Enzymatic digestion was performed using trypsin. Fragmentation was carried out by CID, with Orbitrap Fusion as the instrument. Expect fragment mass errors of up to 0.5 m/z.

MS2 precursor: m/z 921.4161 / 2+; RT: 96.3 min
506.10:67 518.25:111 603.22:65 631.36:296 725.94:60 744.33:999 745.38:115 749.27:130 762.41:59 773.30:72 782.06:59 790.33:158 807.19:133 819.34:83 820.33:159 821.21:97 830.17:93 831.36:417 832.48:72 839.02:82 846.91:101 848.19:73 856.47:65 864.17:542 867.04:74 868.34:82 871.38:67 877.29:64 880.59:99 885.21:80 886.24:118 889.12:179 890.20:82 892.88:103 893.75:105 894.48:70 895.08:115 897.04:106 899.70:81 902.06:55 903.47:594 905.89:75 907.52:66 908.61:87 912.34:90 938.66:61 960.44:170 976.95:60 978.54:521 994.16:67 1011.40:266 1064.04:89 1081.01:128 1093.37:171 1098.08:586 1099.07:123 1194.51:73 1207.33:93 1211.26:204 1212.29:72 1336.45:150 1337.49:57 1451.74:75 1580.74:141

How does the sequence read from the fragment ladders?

Precursor: m/z 921.4161; charge: 2+; neutral mass: 1840.818 Da.

y ladder, starting at 19.018 for water plus a proton, read from the C-terminus:
y? 506.10: +487.08 = an open gap
y? 749.27: +243.17 = a gap that fits D + Q, or E + N, or G + W, or R + S (order open)
y? 864.17: +114.90 = D
y? 1011.40: +147.23 = F
y? 1098.08: +86.68 = S
y? 1211.26: +113.18 = L/I
Difference between MH+ and the last y ion: 630.56 = an open gap

b ions in order from the N-terminus, measured from a proton (1.007):
b? 518.25: +517.24 = a gap that fits C(+57.02) + Q, after taking off the terminal +229.16 (order open)
b? 631.36: +113.11 = L/I
b? 744.33: +112.97 = L/I
b? 831.36: +87.03 = S
b? 978.54: +147.18 = F
b? 1093.37: +114.83 = D
b? 1207.33: +113.96 = N
b? 1336.45: +129.12 = E
b? 1451.74: +115.29 = D
b? 1580.74: +129.00 = E
(MH+ - H2O) less the final b ion: 243.07 = a gap that fits D + Q, or E + N, or G + W, or R + S (order open)

Putting the steps together: [517.24]LLSFDNEDE[243.07]. This is not a full sequence. I and L are not distinguished.

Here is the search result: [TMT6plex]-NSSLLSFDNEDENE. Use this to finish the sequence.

517.24 = [TMT6plex]-NSS (calculated 517.270)
243.07 = NE (calculated 243.086)
Its calculated mass is 1840.817 Da, and the precursor gives 1840.818.

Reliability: 0.99
Matched peaks:
mz,ion
744.33,b_5
1098.08,y_9
864.17,y_7
978.54,b_7
831.36,b_6
631.36,b_4
1011.40,y_8
1211.26,y_10
1093.37,b_8
960.44,b_7-H2O
1336.45,b_10
1580.74,b_12
749.27,y_6
1099.07,y_9 13C
745.38,b_5 13C
518.25,b_3
1207.33,b_9
912.34,precursor-H2O++
1451.74,b_11
832.48,b_6 13C
1212.29,y_10 13C
994.16,y_8-NH3
506.10,y_4
603.22,a_4
1337.49,b_10 13C